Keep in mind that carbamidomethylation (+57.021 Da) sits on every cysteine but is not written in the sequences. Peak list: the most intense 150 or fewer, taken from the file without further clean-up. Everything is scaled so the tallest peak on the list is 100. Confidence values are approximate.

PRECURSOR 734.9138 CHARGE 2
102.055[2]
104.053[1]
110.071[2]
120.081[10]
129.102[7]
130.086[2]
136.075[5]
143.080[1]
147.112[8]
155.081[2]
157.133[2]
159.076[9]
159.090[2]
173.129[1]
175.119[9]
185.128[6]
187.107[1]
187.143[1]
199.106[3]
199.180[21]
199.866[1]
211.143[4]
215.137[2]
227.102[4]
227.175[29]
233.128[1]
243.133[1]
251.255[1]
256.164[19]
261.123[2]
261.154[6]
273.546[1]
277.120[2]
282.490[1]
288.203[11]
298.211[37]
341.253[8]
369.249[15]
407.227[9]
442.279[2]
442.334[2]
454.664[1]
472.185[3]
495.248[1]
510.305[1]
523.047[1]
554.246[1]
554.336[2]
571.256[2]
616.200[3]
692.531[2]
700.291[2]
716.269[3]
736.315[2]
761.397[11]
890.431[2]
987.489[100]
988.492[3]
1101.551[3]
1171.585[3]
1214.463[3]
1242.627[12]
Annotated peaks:
102.055	immonium E
104.053	immonium M
143.080	internal AA
157.133	internal IA-CO
175.119	y1
185.128	internal IA
199.106	internal PE-CO
199.180	a2
211.143	internal IP
215.137	internal EI-CO
227.102	internal PE
227.175	b2
243.133	internal EI
256.164	internal IAA
288.203	y2
298.211	b3
341.253	a4
369.249	b4
472.185	internal PEMN
571.256	internal PEMNV
700.291	internal PEMNVE
761.397	y6
890.431	y7
987.489	y8
988.492	y8 M+1
Match: LIAAIPEMNVEIR
Estimated confidence: confident, 99%
Alternative assignments: n/a
PTMs: none
Elemental formula: C65H113N17O19S
Monoisotopic mass: 1467.8119 Da
Cleavages seen: 8 of 12
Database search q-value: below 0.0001
Protein match: ABC transporter domain-containing protein (HMPREF9195_01698, A0AA87NQH4)
Neutral mass: 1467.813 Da
Order taken from the database: M8-E11

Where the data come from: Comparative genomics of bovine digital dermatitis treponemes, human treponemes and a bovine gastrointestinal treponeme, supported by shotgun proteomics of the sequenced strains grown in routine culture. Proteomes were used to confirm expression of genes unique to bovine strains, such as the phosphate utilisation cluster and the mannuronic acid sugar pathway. Experimental condition: material: cell pellet. Proteolysis: trypsin. Instrument: Q Exactive.